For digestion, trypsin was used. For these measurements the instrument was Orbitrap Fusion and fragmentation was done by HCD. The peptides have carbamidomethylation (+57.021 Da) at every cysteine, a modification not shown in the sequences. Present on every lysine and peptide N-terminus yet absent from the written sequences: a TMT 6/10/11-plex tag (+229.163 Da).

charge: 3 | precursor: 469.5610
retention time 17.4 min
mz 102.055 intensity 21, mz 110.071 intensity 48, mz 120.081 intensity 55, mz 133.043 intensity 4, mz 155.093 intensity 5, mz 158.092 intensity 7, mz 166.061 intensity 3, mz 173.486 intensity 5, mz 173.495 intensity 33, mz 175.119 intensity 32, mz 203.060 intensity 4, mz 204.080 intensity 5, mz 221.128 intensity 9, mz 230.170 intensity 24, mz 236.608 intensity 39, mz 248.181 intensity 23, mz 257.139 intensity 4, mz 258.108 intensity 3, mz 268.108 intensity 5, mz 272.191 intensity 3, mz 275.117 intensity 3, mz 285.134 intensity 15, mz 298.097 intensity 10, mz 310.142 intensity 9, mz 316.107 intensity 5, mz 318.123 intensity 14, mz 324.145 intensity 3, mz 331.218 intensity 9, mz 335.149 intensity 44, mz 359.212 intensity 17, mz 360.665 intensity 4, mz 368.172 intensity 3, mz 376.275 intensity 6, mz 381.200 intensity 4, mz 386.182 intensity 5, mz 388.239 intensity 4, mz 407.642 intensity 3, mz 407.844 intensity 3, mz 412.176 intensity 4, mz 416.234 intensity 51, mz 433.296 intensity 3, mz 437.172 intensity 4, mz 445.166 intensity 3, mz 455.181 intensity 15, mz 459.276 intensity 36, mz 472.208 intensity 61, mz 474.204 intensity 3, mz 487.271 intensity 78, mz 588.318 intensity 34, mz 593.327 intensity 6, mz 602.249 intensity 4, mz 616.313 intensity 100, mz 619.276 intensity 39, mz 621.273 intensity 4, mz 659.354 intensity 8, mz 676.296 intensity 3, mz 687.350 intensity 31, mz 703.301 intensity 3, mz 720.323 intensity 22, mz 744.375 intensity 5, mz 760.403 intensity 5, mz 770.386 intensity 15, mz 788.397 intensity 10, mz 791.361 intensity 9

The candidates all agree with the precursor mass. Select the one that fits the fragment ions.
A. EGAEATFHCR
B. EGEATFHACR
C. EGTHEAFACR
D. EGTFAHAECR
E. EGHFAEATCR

Option A. Match counts for b and y ions: 15 for A, 6 for B, 4 for C, 4 for D and 4 for E.

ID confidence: almost certain, 99%
Ion assignments: 616.313 (b4), 487.271 (b3), 472.208 (y3), 120.081 (imm(F)), 416.234 (b2), 110.071 (imm(H)), 335.149 (y2), 236.608 (y3++), 619.276 (y4), 459.276 (a3), 588.318 (a4), 175.119 (y1), 687.350 (b5), 230.170 (cleaved tag), 720.323 (y5), 102.055 (imm(E)), 359.212 (b1), 770.386 (b6-H2O), 455.181 (y3-NH3), 285.134 (internal FH), 318.123 (y2-NH3), 298.097 (internal HC), 788.397 (b6), 791.361 (y6), 310.142 (y4++), 331.218 (a1), 659.354 (a5), 158.092 (y1-NH3), 386.182 (internal TFH), 760.403 (a6), 602.249 (y4-NH3), 133.043 (imm(C(cam))), 388.239 (a2), 257.139 (internal FH-CO), 360.665 (y5++), 258.108 (internal GAE), 368.172 (internal TFH-H2O), 703.301 (y5-NH3), 445.166 (internal FHC)